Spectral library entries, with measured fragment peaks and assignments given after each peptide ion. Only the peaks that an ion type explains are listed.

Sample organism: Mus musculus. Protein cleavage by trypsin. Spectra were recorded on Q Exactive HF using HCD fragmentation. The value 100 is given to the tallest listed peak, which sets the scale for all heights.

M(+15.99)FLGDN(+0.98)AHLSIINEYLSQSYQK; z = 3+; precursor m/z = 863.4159
peak 267.116 I=100 = a2+
peak 408.195 I=65 = b3+
peak 295.111 I=64 = b2+
peak 136.076 I=59 = immonium Y
peak 740.358 I=56 = y6+
peak 120.081 I=42 = immonium F
peak 853.442 I=37 = y7+
peak 101.071 I=34 = immonium Q
peak 147.113 I=33 = y1+
peak 1016.506 I=31 = y8+
peak 129.102 I=31 = y1-H2O+
peak 110.072 I=28 = immonium H
peak 1259.591 I=28 = y10+
peak 525.268 I=27 = y4+
peak 258.145 I=19 = y2-NH3+
peak 130.086 I=17 = y1-NH3+
peak 1147.574 I=16 = y20++
peak 1091.026 I=16 = y19++
peak 344.194 I=14 = b3-CH4SO+
peak 231.113 I=13 = b2-CH4SO+
peak 438.234 I=12 = y3+
peak 552.245 I=12 = b10++
peak 1572.795 I=12 = y13+
Match confidence: highly likely